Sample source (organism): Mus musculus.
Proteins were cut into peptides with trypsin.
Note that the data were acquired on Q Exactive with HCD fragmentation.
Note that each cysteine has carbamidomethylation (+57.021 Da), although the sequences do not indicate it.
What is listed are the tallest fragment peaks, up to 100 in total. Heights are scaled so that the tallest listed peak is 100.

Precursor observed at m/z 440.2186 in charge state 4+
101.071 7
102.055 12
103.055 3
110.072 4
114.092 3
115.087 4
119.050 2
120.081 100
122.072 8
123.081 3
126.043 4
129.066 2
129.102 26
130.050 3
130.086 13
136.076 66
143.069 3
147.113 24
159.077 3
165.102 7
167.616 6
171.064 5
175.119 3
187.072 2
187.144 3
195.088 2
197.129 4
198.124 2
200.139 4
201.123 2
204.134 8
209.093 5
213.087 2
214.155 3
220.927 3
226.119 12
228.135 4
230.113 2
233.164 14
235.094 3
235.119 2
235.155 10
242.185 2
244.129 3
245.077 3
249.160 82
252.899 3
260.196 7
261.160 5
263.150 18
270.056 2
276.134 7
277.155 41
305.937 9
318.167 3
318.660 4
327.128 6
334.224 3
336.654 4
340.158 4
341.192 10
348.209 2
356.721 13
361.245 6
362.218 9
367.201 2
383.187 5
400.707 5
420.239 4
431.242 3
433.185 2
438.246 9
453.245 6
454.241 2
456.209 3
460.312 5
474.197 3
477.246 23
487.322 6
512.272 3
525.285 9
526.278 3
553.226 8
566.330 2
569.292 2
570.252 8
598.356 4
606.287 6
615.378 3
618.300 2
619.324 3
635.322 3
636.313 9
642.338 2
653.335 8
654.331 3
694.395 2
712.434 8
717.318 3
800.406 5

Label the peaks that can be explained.
120.08 F immonium, 129.10 y1-H2O, 147.11 y1, 130.09 y1-NH3, 226.12 b2-H2O, 341.19 y3, 438.25 y4, 636.31 y6-NH3, 204.13 y2, 653.34 y6, 553.23 b5-NH3, 570.25 b5, 101.07 Q immonium, 327.13 internal-PDN, 400.71 y7 2+, 800.41 y7, 110.07 H immonium, 318.66 y6-NH3 2+, 244.13 b2, 512.27 y9-H2O 2+, 474.20 internal-PDNF, 456.21 b4, 717.32 b6, 635.32 y6-H2O, 318.17 y6-H2O 2+

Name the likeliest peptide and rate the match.
DKPDNFQLFQSPHGK
Assignment confidence: 99%